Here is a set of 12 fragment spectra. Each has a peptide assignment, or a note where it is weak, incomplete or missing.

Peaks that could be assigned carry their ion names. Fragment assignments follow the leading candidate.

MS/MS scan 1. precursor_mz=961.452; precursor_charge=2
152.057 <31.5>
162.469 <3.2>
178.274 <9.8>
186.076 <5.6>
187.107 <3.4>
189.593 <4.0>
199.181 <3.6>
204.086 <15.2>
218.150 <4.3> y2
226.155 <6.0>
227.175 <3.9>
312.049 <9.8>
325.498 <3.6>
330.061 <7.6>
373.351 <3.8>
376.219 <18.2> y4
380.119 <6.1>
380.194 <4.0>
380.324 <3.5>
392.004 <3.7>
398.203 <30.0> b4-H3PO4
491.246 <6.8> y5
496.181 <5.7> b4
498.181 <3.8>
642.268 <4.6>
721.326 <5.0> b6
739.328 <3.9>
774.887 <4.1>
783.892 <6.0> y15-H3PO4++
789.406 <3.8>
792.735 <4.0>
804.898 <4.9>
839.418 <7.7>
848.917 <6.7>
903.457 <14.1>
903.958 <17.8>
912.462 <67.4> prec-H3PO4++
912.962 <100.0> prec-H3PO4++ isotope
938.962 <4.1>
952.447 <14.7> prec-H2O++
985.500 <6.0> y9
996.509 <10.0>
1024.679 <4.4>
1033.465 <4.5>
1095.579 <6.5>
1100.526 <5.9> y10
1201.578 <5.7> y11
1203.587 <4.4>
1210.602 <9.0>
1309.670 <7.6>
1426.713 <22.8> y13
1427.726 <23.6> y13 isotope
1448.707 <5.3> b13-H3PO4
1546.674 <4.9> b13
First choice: KEGT(ph)PKTDSFIFDGTAK (confidence 0.99)
Modifications: phosphorylation on T4
Molecular formula: C82H129N20O31P
Explained intensity: 57%
Cleavages seen: 7 of 16

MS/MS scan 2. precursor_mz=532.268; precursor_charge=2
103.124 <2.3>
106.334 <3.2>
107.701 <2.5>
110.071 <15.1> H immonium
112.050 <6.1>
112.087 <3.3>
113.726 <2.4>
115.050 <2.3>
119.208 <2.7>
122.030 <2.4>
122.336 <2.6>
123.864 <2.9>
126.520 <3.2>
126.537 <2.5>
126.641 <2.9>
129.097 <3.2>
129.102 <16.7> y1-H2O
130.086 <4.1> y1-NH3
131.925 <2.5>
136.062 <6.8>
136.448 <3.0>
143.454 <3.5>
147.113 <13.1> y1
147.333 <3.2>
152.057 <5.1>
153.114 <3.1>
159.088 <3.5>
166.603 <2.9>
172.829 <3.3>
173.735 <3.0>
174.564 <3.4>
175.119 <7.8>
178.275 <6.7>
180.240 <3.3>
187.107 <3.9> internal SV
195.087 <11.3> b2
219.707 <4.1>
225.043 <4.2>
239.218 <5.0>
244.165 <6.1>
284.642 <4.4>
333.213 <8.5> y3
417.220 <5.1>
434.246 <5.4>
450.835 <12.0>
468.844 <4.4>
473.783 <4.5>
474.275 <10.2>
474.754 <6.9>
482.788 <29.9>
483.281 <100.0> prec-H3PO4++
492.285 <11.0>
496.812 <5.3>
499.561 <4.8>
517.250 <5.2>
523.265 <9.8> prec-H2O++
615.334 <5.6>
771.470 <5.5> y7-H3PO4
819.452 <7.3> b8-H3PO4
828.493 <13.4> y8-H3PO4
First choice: HGS(ph)QKISVK (confidence 0.95)
Modifications: phosphorylation on S3
Molecular formula: C42H75N14O16P
Explained intensity: 47%
Cleavages seen: 3 of 8

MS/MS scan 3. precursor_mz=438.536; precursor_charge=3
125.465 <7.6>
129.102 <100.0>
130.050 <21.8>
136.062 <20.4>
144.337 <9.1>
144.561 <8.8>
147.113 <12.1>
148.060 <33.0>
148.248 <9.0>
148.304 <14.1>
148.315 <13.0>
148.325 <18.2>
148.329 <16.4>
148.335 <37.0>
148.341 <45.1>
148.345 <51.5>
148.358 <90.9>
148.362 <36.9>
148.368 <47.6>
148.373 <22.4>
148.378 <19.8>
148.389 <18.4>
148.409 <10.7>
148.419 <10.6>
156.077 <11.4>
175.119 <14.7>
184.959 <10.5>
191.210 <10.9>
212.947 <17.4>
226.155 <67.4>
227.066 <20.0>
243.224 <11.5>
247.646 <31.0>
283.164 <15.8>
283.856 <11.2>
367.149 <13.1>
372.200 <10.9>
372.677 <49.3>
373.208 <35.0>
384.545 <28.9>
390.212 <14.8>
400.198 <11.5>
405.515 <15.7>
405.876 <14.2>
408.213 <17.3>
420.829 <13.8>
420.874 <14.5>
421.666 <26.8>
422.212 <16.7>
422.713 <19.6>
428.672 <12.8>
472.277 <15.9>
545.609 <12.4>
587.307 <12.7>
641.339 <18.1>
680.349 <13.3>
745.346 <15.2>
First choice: no reliable match

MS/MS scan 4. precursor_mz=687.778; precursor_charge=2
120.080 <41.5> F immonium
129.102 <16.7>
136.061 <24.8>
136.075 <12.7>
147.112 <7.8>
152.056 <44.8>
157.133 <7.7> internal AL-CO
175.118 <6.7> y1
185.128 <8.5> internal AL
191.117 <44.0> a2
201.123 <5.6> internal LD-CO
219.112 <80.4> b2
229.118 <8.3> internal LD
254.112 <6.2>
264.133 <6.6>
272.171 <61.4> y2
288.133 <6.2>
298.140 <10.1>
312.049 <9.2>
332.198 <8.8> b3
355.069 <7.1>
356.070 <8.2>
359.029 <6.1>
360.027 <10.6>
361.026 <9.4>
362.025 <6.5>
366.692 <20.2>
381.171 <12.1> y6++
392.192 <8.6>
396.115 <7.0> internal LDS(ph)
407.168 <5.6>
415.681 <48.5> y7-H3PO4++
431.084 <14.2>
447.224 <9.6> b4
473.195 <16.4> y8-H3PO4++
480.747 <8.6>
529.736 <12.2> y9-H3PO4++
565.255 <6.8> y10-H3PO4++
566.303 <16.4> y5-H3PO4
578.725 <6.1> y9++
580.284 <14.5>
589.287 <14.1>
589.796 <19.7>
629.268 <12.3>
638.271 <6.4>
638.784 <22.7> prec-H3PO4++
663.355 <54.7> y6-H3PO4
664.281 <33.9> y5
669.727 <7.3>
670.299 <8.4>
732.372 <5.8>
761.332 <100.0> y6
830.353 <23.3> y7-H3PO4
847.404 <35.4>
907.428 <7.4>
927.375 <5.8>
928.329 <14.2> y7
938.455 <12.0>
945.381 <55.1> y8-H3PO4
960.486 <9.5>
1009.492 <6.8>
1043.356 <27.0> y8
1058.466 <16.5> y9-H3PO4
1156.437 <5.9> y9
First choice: FALDS(ph)PPQS(ph)PR (confidence 0.99)
Modifications: phosphorylation on S5 and phosphorylation on S9
Molecular formula: C54H85N15O23P2
Explained intensity: 65%
Cleavages seen: 7 of 10

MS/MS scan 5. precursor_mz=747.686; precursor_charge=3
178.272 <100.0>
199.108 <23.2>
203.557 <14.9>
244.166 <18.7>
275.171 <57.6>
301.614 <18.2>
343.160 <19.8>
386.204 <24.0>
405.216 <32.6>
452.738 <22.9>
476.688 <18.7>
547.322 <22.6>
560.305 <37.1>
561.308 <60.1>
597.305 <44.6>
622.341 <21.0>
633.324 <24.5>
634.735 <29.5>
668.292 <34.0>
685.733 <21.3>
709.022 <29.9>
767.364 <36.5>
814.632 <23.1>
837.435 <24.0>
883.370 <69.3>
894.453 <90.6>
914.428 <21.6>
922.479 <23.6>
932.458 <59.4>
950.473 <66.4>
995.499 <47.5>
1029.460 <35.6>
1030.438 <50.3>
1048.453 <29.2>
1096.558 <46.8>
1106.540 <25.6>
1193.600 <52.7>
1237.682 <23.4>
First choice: no confident match

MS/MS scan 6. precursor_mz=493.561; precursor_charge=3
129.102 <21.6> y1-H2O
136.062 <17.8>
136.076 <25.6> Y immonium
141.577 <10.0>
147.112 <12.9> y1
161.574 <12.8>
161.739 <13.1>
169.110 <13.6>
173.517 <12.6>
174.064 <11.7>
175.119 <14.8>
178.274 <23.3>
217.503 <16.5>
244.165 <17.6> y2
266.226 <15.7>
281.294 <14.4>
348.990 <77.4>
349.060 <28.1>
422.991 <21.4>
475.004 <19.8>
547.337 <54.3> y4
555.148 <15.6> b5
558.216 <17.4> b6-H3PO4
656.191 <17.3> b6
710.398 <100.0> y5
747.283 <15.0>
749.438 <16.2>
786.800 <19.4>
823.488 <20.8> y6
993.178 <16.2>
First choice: ANS(ph)SDTIYFRPK (confidence 0.55) / ANSS(ph)DTIYFRPK (confidence 0.40)
The peaks do not settle the modification site.

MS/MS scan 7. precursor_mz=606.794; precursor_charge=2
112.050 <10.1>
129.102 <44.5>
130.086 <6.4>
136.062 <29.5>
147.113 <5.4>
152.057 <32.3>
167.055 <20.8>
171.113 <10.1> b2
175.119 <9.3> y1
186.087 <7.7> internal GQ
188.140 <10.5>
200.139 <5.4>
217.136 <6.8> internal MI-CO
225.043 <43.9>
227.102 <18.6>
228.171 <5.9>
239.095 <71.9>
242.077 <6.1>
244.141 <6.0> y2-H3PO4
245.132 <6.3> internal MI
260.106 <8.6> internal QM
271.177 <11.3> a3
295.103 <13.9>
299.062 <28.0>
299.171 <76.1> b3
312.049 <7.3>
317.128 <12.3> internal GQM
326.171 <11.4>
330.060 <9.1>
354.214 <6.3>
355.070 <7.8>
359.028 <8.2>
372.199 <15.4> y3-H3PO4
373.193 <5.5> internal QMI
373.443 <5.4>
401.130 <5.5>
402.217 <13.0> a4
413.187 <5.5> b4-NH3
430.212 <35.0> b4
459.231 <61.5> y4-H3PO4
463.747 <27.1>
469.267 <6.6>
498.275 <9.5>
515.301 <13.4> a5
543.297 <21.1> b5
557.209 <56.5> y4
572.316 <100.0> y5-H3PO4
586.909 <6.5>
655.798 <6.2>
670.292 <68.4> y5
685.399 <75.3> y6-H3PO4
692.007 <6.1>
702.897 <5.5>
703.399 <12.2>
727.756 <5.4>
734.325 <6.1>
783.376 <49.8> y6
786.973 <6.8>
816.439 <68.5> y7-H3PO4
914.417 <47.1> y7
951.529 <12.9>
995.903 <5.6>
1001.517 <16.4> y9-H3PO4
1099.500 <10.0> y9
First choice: LGQMIISQS(ph)R (confidence 0.85) / LGQMIIS(ph)QSR (confidence 0.15)
The peaks do not settle the modification site.
Modifications: phosphorylation on S9
Molecular formula: C47H86N15O18PS
Explained intensity: 61%
Cleavages seen: 7 of 9

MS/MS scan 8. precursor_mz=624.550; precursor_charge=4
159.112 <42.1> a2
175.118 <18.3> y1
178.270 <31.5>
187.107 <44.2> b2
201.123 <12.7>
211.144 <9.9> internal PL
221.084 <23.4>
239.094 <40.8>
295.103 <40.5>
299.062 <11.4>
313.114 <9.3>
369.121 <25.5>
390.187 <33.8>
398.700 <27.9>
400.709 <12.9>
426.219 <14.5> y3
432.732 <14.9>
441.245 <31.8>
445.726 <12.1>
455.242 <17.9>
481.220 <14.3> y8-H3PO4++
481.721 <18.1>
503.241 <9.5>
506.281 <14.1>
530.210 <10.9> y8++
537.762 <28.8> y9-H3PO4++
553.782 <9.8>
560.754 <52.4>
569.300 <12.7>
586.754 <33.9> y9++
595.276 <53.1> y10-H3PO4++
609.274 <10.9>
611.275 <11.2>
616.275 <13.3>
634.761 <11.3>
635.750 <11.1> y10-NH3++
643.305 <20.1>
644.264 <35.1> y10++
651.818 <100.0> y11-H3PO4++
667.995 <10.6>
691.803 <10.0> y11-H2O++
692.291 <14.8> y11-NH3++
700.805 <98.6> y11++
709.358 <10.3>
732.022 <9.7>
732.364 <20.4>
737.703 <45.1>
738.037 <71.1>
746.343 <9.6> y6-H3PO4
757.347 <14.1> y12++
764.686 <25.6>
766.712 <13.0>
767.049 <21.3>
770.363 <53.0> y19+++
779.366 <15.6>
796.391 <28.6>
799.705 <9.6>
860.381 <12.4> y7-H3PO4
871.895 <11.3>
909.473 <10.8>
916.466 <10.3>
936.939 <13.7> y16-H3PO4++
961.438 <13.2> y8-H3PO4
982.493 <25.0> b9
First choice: VSPLKNDNNILDITNS(ph)NHNHR (confidence 0.95)
Modifications: phosphorylation on S16
Molecular formula: C100H164N35O38P
Explained intensity: 45%
Cleavages seen: 8 of 20

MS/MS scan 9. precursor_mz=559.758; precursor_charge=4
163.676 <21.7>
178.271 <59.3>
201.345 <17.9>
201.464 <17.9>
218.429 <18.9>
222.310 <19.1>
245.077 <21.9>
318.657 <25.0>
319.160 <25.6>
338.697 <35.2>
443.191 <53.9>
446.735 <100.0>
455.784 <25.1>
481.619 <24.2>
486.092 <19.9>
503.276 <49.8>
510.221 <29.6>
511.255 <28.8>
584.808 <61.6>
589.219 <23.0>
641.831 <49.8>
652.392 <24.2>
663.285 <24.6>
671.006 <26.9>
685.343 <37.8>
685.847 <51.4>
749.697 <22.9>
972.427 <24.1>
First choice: no peptide assigned

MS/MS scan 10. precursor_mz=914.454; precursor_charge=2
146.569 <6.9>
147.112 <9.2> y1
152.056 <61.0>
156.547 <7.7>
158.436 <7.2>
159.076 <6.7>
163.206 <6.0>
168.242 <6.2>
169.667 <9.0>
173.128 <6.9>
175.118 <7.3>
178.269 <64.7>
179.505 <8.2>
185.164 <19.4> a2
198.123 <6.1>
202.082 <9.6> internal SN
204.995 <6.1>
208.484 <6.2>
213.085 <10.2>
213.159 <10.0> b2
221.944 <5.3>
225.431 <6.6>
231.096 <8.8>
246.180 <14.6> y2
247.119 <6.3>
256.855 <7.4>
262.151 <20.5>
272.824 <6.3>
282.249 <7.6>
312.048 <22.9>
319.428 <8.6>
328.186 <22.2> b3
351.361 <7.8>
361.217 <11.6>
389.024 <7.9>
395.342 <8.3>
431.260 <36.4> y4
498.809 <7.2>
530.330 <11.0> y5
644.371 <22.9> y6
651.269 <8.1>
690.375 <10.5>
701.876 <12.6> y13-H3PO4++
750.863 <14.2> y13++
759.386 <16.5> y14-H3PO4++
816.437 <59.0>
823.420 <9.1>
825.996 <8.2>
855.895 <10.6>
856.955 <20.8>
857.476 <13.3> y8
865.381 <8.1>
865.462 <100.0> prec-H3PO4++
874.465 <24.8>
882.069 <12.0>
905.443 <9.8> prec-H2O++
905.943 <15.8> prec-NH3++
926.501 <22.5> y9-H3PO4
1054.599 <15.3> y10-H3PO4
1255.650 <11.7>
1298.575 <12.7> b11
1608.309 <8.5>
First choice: LVDFSNKS(ph)NVNVGQVK (confidence 0.98)
Modifications: phosphorylation on S8
Molecular formula: C76H127N22O28P
Explained intensity: 41%
Cleavages seen: 8 of 15

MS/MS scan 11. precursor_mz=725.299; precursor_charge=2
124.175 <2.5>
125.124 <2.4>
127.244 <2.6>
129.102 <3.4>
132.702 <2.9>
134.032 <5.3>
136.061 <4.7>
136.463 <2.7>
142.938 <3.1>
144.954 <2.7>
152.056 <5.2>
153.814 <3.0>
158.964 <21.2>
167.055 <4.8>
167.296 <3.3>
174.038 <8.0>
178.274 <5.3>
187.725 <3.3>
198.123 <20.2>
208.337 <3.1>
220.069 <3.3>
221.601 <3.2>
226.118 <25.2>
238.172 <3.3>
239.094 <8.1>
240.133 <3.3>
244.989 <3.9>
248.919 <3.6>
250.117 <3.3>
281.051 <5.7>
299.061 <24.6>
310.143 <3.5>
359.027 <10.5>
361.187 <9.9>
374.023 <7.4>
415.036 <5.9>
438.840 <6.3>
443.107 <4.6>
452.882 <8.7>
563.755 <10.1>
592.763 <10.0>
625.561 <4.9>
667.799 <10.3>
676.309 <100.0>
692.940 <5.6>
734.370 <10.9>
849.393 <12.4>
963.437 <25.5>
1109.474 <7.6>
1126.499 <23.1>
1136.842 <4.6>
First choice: no peptide assigned

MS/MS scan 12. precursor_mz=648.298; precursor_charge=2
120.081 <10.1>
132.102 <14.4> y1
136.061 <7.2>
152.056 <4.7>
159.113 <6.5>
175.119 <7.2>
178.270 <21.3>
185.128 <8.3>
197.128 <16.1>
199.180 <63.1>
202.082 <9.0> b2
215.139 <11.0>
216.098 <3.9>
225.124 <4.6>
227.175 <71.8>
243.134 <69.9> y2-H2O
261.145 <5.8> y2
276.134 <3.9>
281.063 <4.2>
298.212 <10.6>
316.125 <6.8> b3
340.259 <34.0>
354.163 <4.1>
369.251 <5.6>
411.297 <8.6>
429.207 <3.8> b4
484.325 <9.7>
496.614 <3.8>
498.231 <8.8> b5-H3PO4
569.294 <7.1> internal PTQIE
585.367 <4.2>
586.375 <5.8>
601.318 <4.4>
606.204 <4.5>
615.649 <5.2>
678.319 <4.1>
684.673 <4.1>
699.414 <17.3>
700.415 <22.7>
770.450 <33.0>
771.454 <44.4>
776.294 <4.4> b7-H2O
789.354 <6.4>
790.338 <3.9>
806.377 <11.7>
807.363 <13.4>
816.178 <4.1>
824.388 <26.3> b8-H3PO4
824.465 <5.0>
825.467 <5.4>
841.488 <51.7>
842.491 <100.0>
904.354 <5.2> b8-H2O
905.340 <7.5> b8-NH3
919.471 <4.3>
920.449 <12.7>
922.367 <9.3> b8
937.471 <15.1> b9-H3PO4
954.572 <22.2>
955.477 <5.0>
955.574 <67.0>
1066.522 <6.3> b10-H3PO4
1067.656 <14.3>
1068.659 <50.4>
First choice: NSNLS(ph)PTQIEL (confidence 0.99)
Modifications: phosphorylation on S5
Molecular formula: C51H87N14O23P
Explained intensity: 19%
Cleavages seen: 6 of 10

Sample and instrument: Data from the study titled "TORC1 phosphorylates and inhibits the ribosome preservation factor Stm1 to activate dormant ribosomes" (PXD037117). The study covers Saccharomyces cerevisiae and Homo sapiens. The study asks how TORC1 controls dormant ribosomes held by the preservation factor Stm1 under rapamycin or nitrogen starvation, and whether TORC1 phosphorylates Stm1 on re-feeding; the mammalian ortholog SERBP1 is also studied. The spectra were recorded on Orbitrap Fusion Lumos.